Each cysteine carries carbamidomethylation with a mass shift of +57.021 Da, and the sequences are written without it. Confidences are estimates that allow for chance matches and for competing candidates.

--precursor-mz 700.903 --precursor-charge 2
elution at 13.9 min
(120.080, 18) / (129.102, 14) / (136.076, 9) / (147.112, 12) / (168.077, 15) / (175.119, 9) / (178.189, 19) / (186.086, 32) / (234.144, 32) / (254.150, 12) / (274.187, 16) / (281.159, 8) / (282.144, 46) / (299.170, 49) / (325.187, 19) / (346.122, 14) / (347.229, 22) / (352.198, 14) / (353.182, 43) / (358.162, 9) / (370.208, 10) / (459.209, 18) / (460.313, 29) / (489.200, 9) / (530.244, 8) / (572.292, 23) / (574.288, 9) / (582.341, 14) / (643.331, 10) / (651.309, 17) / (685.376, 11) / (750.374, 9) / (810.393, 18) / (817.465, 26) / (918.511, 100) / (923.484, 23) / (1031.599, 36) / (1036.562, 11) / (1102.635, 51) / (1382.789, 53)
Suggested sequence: QGLAITDEILLSK (very high)
Modifications: none | Elemental formula: C62H109N15O21 | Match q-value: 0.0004 | Order taken from the database: Q1-G2, D7-I9
Ions assigned:
(120.080, 18) ? / (129.102, 14) y1-H2O / (136.076, 9) ? / (147.112, 12) y1 / (168.077, 15) b2-H2O / (175.119, 9) ? / (178.189, 19) ? / (186.086, 32) b2 / (234.144, 32) y2 / (254.150, 12) ? / (274.187, 16) ? / (281.159, 8) b3-H2O / (282.144, 46) b3-NH3 / (299.170, 49) b3 / (325.187, 19) ? / (346.122, 14) internal-TDE / (347.229, 22) y3 / (352.198, 14) b4-H2O / (353.182, 43) b4-NH3 / (358.162, 9) internal-DEI / (370.208, 10) b4 / (459.209, 18) internal-ITDE / (460.313, 29) y4 / (489.200, 9) ? / (530.244, 8) ? / (572.292, 23) ? / (574.288, 9) ? / (582.341, 14) ? / (643.331, 10) ? / (651.309, 17) ? / (685.376, 11) ? / (750.374, 9) ? / (810.393, 18) b8-H2O / (817.465, 26) y7 / (918.511, 100) y8 / (923.484, 23) b9-H2O / (1031.599, 36) y9 / (1036.562, 11) b10-H2O / (1102.635, 51) y10 / (1382.789, 53) ?

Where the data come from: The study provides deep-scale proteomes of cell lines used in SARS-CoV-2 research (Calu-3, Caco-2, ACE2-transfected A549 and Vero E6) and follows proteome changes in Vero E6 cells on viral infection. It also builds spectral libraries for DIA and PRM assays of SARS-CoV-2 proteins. Peptides were produced with trypsin as the protease. MS instrument: Orbitrap Fusion Lumos.